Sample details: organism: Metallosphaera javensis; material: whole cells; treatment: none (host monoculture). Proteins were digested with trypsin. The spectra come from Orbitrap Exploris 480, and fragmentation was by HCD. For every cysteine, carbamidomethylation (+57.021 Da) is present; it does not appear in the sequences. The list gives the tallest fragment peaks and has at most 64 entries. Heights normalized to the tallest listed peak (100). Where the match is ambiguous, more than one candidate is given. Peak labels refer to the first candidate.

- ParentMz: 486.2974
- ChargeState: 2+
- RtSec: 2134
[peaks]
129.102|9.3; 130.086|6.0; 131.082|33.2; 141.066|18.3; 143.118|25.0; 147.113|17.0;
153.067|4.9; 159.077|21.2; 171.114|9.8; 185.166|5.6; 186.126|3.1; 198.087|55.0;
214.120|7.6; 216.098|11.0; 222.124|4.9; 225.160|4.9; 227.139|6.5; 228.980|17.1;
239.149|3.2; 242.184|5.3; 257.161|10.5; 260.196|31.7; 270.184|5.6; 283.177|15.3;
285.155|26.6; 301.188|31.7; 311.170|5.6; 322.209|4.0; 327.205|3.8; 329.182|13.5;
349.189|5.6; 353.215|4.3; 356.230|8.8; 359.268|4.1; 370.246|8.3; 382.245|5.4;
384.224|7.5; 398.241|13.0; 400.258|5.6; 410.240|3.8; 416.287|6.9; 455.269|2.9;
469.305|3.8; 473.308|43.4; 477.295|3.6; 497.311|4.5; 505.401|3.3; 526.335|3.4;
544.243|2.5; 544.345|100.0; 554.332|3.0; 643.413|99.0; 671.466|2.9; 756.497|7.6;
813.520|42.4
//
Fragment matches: 129.10 is y1-H2O, 130.09 is y1-NH3, 131.08 is a2, 141.07 is b2-H2O, 143.12 is GL-CO internal, 147.11 is y1, 159.08 is b2, 171.11 is GL internal, 198.09 is b3-H2O, 214.12 is GGV internal, 216.10 is b3, 260.20 is y2, 270.18 is GLV internal, 285.16 is VAGG internal, 301.19 is a4, 311.17 is b4-H2O, 322.21 is y7²⁺, 327.21 is GGVL internal, 329.18 is b4, 359.27 is y3, 410.24 is b5-H2O, 416.29 is y4, 473.31 is y5, 477.30 is parent-H2O²⁺, 544.35 is y6, 643.41 is y7, 756.50 is y8, 813.52 is y9
Ranking:
  GTGLVAGGVLK: high
Modifications: none | Formula: C43H78N12O13 | Calculated monoisotopic mass: 970.5811 Da | Intensity explained: 80% | Cleavages seen: 9 of 10 | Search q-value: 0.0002 | Neutral mass: 970.580 Da | Residues whose order the peaks leave open: G1-T2